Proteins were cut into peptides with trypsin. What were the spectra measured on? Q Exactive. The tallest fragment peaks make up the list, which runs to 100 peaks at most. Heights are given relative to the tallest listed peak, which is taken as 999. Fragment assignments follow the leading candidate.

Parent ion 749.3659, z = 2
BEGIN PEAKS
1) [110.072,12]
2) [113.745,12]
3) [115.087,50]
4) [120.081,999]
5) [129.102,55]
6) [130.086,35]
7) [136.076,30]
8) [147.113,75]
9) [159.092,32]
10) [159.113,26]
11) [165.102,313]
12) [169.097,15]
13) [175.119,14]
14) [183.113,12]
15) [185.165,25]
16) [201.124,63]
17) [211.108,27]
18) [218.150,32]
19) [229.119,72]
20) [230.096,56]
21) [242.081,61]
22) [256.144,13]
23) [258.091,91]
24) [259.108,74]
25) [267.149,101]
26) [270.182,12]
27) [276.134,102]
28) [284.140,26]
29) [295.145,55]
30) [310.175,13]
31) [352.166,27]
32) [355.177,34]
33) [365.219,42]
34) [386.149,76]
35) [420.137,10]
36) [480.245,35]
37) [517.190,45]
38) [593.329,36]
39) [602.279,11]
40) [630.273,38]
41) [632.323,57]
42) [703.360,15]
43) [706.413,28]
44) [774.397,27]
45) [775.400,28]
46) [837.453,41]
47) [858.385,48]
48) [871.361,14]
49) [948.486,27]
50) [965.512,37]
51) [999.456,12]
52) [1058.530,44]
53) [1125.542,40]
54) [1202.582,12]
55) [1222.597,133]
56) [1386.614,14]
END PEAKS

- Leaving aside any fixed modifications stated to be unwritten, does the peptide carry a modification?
  Modified: yes (carbamidomethylation on C4).

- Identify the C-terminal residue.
  K, lysine.

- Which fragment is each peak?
  120.081,immonium F
129.102,y1-H2O
130.086,y1-NH3
147.113,y1
201.124,y2-NH3
218.150,y2
229.119,int(LD)
230.096,int(PC(+57.02)-CO)
258.091,int(PC(+57.02))
259.108,b2-NH3
276.134,b2
355.177,b3-H2O
365.219,y3
386.149,int(QPC(+57.02))
420.137,int(C(+57.02)QM)
480.245,y4
517.190,int(PC(+57.02)QM)
593.329,y5
630.273,int(PC(+57.02)QML)
706.413,y6
837.453,y7
948.486,y8-NH3
965.512,y8
1125.542,y9
1222.597,y10

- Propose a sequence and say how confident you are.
  FQPC(+57.02)QMLLDFAK
Match probability: 99%
Alternative assignments: none

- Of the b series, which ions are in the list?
  b2.

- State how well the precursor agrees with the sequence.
  A theoretical m/z of 749.3651 puts the error at +1.1 ppm.

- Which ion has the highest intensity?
  Identity of m/z 120.081: immonium F - the immonium ion of phenylalanine.